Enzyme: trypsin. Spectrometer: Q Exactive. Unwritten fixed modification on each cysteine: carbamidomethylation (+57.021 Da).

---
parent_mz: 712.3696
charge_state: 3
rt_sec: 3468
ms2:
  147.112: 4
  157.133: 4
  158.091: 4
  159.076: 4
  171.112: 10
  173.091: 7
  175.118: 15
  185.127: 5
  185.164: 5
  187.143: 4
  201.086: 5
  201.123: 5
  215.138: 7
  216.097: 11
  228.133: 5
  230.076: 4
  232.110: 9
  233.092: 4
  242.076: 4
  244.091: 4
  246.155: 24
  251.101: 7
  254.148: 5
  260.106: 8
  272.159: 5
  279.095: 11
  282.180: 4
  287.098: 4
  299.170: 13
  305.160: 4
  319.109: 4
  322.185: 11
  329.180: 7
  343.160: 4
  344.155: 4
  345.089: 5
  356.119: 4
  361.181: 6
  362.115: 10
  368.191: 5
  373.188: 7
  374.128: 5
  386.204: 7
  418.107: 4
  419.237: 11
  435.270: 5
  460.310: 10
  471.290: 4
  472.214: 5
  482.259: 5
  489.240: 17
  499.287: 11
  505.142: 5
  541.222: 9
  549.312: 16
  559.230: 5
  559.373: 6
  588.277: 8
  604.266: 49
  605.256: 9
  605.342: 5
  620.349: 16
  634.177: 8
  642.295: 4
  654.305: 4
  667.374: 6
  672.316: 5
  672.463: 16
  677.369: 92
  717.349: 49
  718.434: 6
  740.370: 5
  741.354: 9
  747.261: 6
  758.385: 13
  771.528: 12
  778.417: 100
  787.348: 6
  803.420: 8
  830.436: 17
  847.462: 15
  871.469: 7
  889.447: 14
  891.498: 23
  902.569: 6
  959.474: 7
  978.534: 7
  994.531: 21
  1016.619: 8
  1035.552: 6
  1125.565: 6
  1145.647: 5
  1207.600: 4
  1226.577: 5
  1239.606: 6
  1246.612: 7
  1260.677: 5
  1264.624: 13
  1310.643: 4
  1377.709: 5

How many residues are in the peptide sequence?
A total of 21 residues.

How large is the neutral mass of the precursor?
2134.087 Da. Working: subtract the proton mass 1.00728 from the m/z, then multiply by 3.

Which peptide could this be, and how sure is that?
GITNLCVIGGDGSLTGANIFR (99%)

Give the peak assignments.
y1-NH3 at 158.091 | internal TG at 159.076 | b2 at 171.112 | y1 at 175.118 | internal IT-CO at 187.143 | internal SL at 201.123 | internal IT at 215.138 | internal TN at 216.097 | internal NL at 228.133 | internal GGD at 230.076 | internal CV-CO at 232.110 | b3-H2O at 254.148 | internal CV at 260.106 | b3 at 272.159 | internal GGDG at 287.098 | internal ANI at 299.170 | y2-NH3 at 305.160 | y2 at 322.185 | internal ITN at 329.180 | internal IGGD at 343.160 | internal TGAN at 344.155 | b4-H2O at 368.191 | internal LCV at 373.188 | b4 at 386.204 | y3 at 435.270 | a5 at 471.290 | b5-NH3 at 482.259 | b5 at 499.287 | y4 at 549.312 | y5 at 620.349 | b6-NH3 at 642.295 | y6 at 677.369 | b7-H2O at 740.370 | b7-NH3 at 741.354 | b7 at 758.385 | y7 at 778.417 | b8 at 871.469 | y8 at 891.498 | y9 at 978.534 | y10 at 1035.552 | y12 at 1207.600 | b13-H2O at 1226.577 | y13-H2O at 1246.612 | y13 at 1264.624 | y14 at 1377.709